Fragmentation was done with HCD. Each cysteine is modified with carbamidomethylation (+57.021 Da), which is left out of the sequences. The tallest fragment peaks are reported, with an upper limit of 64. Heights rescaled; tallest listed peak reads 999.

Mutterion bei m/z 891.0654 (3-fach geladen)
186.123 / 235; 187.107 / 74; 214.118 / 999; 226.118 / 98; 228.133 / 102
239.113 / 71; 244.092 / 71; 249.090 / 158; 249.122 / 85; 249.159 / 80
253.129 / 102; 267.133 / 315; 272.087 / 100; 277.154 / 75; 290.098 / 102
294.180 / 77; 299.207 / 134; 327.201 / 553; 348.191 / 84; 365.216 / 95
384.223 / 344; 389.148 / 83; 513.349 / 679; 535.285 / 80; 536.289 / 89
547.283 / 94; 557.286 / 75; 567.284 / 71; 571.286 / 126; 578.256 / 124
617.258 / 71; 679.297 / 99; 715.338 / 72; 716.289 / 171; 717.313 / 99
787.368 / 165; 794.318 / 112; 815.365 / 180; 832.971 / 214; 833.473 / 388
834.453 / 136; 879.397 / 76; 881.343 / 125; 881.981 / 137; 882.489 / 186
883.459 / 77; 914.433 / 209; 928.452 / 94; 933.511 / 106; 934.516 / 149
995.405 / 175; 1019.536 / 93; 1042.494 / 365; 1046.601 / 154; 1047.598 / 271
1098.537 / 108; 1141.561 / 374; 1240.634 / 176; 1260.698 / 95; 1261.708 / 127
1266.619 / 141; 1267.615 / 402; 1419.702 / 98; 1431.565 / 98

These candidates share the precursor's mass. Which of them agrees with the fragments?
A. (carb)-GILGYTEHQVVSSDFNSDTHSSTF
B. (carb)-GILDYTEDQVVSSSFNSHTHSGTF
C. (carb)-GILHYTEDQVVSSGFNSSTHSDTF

Answer: A
Per candidate, the matched b and y ions number 15 for A, 3 for B and 5 for C.

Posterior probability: 0.99
Fragment ions:
267.13,y2
578.26,y5
679.30,y6
995.41,y9
1431.57,y13
716.29,y13^2+
214.12,b2
327.20,b3
384.22,b4
547.28,b5
914.43,b8
1042.49,b9
1141.56,b10
571.29,b10^2+
1240.63,b11
249.12,y2-H2O
186.12,a2
299.21,a3
187.11,int. VS
228.13,int. QV
239.11,int. TH
272.09,int. SSD-H2O
290.10,int. SSD